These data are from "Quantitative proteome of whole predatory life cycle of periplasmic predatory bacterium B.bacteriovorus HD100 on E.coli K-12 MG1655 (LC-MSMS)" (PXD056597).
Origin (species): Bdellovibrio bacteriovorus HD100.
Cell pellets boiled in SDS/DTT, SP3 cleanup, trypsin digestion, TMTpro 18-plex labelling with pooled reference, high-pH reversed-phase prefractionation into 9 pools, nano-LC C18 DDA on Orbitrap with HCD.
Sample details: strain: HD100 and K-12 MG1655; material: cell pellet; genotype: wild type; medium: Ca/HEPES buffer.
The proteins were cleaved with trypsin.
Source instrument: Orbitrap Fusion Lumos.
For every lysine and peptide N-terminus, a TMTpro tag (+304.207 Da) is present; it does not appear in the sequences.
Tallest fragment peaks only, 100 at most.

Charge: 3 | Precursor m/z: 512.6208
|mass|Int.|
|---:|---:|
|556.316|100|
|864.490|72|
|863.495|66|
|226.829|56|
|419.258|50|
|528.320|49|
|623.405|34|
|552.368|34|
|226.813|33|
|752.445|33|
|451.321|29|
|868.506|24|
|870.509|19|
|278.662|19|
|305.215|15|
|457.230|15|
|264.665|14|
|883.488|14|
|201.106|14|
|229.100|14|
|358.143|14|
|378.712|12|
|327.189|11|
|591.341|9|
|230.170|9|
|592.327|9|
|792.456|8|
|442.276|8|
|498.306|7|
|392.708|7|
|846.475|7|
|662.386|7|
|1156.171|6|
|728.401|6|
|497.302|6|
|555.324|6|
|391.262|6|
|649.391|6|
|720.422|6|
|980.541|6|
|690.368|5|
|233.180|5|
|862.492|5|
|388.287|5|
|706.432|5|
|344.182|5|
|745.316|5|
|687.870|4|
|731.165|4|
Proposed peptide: NHPMEATK 0.99
Modifications: only the fixed ones
Monoisotopic mass: 1534.8423 Da
Precursor error: -1.1 ppm
Bonds covered: 7 of 7
Organism: Bdellovibrio bacteriovorus
Residues the ladder does not order: none
Labelled peaks:
201.106	internal-PM-CO
229.100	internal-PM
278.662	b2++
305.215	whole tag
327.189	b3++
358.143	internal-PME
391.262	a1
392.708	b4++
419.258	b1
451.321	y1
457.230	b5++
528.320	a2
552.368	y2
556.316	b2
623.405	y3
752.445	y4
883.488	y5
980.541	y6